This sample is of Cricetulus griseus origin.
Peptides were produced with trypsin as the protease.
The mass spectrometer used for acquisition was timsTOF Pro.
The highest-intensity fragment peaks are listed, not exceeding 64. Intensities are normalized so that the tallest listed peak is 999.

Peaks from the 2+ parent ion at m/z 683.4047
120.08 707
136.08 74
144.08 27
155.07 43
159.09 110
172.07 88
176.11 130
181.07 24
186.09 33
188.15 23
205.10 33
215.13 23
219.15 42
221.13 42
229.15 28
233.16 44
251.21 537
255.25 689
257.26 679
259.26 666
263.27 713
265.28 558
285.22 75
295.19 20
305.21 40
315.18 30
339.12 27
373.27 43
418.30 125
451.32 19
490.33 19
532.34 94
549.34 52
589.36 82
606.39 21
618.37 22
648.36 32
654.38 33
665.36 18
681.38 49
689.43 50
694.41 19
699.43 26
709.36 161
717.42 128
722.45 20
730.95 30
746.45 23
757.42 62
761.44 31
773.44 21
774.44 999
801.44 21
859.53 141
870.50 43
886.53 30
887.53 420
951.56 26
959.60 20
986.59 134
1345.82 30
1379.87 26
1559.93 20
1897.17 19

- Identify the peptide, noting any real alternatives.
  * [TMTpro]-LNGQGLVFTL: 99%

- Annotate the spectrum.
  [(120.08, "immonium F"), (305.21, "tag ion"), (418.30, "b1"), (532.34, "b2"), (589.36, "b3"), (689.43, "a4"), (717.42, "b4"), (746.45, "a5"), (757.42, "b5-NH3"), (774.44, "b5"), (859.53, "a6"), (870.50, "b6-NH3"), (887.53, "b6"), (986.59, "b7")]